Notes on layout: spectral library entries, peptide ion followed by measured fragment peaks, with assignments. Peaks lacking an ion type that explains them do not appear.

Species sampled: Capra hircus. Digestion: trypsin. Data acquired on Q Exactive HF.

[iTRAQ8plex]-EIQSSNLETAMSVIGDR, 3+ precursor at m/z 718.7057
101.071 19 Q immonium
104.053 9 M immonium
112.088 6 R-NH3 immonium
175.119 41 y1
202.084 7 int. SN
330.142 9 y3-NH3
347.167 13 y3
406.254 11 a1
434.252 100 b1
460.252 16 y4
547.334 65 b2
559.323 13 y5
646.353 37 y6
675.391 42 b3
777.388 32 y7
831.445 12 b5-H2O
848.432 16 y8
949.477 32 y9
963.496 42 b6
1060.505 11 y10-H2O
1078.530 15 y10
Estimated probability: 0.99